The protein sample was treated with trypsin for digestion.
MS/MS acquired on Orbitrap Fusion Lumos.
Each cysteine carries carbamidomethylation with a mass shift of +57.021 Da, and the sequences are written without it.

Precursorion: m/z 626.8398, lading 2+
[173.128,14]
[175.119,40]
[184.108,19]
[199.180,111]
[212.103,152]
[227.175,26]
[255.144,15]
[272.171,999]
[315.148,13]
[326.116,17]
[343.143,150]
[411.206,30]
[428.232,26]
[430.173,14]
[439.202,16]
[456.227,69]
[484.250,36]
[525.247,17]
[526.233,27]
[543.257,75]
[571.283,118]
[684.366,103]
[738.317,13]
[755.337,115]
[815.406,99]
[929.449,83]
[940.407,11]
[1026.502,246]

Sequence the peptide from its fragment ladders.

The 2+ precursor at m/z 626.8398 corresponds to a neutral mass of 1251.665 Da.

y ladder from the C-terminus, baseline water + proton = 19.018:
y1 175.119: +156.101 = R
y2 272.171: +97.052 = P
y4 484.250: +212.079 = a mass that would fit D + P
y5 571.283: +87.033 = S
y6 684.366: +113.083 = L/I
y7 815.406: +131.040 = M
y8 929.449: +114.043 = N
y9 1026.502: +97.053 = P
From the end of the y ladder to the whole peptide (MH+): 226.17 = possibly L/I + L/I

That gives [gap 226.17]PNMLS[gap 212.079]PR; these steps do not settle the rest. L stands for leucine or isoleucine, which have the same mass.

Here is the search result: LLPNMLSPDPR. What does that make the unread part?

Gap 226.17 -> LL (226.168)
Gap 212.079 -> PD (212.080)
The peptide's calculated mass is 1251.665 Da.

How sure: 99%
What each peak is: 175.12 -> y1; 272.17 -> y2; 484.25 -> y4; 571.28 -> y5; 684.37 -> y6; 815.41 -> y7; 929.45 -> y8; 1026.50 -> y9; 227.18 -> b2; 255.14 -> y2-NH3; 456.23 -> y8-H2O++; 199.18 -> a2; 184.11 -> internal PN-CO; 212.10 -> internal PN; 343.14 -> internal PNM; 543.26 -> internal PNMLS